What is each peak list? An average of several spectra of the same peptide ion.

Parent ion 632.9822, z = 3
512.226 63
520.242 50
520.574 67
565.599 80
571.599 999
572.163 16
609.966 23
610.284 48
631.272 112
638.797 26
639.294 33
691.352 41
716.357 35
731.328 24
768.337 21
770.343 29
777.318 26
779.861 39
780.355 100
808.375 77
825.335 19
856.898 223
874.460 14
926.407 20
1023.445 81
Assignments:
631.272: y5
768.337: y6 +H
825.335: y7 +G
926.407: y8 +T
1023.445: y9 +P
512.226: y9++
610.284: y11++ +PV
638.797: y12++ +G
731.328: y14++ +GQ
779.861: y15++ +P
808.375: y16++ +G
856.898: y17++ +P
571.599: y17+++
874.460: b10
639.294: y12++ iso1
Matches:
1. ALPGPGQGPVPTGHGMMHR	0.99
PTMs: none; Elemental formula: C81H129N27O22S2; Share of listed intensity explained: 79%; Cleavages seen: 11 of 18; Order not fixed by the main ion series: A1-L2, G6-Q7, P9-V10, G15-R19

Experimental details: organism=Zea mays. Fragmentation used: CID.